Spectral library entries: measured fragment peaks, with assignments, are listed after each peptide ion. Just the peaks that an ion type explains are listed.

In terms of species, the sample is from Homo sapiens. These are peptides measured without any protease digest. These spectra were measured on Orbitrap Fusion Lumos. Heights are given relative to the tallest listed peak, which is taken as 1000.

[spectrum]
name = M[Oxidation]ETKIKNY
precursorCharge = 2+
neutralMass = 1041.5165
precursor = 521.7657
                 mz  Relative intensity          Annotation
            136.076                  47              imm. Y
            182.082                  37                  y1
            249.091                  48                  a2
            259.076                  21               b2-18
            277.086                  56                  b2
            279.099                  47               y2-17
            296.125                  68                  y2
            378.134                  30                  b3
            424.221                  63                  y3
            506.229                  26                  b4
            512.762                  40      precursor-18^2
            537.305                  44                  y4
            555.316                  23               b5-64
            619.314                  80                  b5
            665.400                  47                  y5
            683.411                  31               b6-64
            747.410                  92                  b6
            749.422                  29               y6-17
            766.448                 166                  y6
            797.454                  64               b7-64
            843.442                  44               b7-18
            844.426                  29               b7-17
            861.453                 177                  b7
            895.491                  40                  y7
           1042.527                1000           precursor
Certainty: very high, 99%

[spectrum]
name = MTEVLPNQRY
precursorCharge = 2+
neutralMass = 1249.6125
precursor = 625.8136
                 mz  Relative intensity          Annotation
            104.053                  26              imm. M
            136.076                  17              imm. Y
            182.082                  14                  y1
            201.124                  15      internal EV-28
            205.101                  66                  a2
            215.086                  64               b2-18
            229.119                  27         internal EV
            231.098                  44         internal TE
            233.096                  72                  b2
            330.167                  67        internal TEV
            344.128                 133               b3-18
            362.139                 177                  b3
            433.213                  54                  a4
            443.251                  27       internal TEVL
            461.208                 138                  b4
            546.297                  20                  a5
            556.282                  22               b5-18
            574.292                  24                  b5
            580.286                  21                  y4
            660.312                  32               y5-17
            677.339                1000                  y5
            790.423                 468                  y6
            889.492                 236                  y7
           1000.523                  17               y8-18
           1018.534                 287                  y8
           1119.581                 119                  y9
Certainty: very high, 99%

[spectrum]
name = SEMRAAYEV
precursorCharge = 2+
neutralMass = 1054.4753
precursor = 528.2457
                 mz  Relative intensity          Annotation
            102.055                 129              imm. E
            118.087                 178                  y1
            136.076                 302              imm. Y
            229.119                 246               y2-18
            646.301                 477                  b6
            781.368                 224                  a7
            809.364                 944                  b7
            839.411                 255                  y7
            910.412                 156                  a8
            938.407                1000                  b8
Certainty: very high, 98%

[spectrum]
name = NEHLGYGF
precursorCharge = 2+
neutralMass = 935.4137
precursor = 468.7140
                 mz  Relative intensity          Annotation
            110.072                 138              imm. H
            120.081                 876              imm. F
            136.076                 230              imm. Y
            166.087                1000                  y1
            223.109                 690                  y2
            223.156                  46      internal HL-28
            251.151                  74         internal HL
            308.173                  48        internal HLG
            363.143                 192               b3-18
            364.127                  65               b3-17
            381.153                 391                  b3
            466.242                  57                  a4
            494.237                 232                  b4
            523.264                  63                  a5
            534.232                 113               b5-17
            551.259                 521                  b5
            686.328                 352                  a6
            697.297                  53               b6-17
            714.323                 347                  b6
            743.350                 108                  a7
            754.319                 144               b7-17
            771.345                 475                  b7
Certainty: very high, 99%

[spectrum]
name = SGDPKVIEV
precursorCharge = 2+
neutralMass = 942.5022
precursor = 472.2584
                 mz  Relative intensity          Annotation
            102.055                 155              imm. E
            117.066                  76                  a2
            118.087                 539                  y1
            145.061                 299                  b2
            226.156                 349         internal PK
            229.119                 600               y2-18
            247.129                  78                  y2
            260.088                 388                  b3
            325.224                 176        internal PKV
            438.309                 295       internal PKVI
            440.252                  76       internal DPKV
            485.237                 100                  b5
            566.296                 150               b6-18
            567.351                 594      internal PKVIE
            584.306                 886                  b6
            666.420                 131               y6-18
            669.395                 102                  a7
            684.431                 594                  y6
            697.390                1000                  b7
            826.433                 816                  b8
Certainty: very high, 99%

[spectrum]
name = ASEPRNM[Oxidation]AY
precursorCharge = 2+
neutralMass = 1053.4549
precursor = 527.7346
                 mz  Relative intensity          Annotation
            102.055                  95              imm. E
            136.076                  89              imm. Y
            141.066                  68               b2-18
            159.077                 102                  b2
            182.082                 159                  y1
            189.088                  44      internal SE-28
            199.072                  52      internal SE-18
            217.083                  45         internal SE
            253.119                  56                  y2
            270.110                 143               b3-18
            515.242                  43 internal PRNM[Oxidation]
            586.279                  91 internal PRNM[Oxidation]A
            703.355                 248               y6-64
            767.353                1000                  y6
            784.344                  59               b7-18
            802.354                 299                  b7
            832.398                  38               y7-64
            845.397                 164                  a8
            855.380                  45               b8-18
            873.391                 228                  b8
            896.396                 163                  y7
            983.429                  77                  y8
Certainty: very high, 99%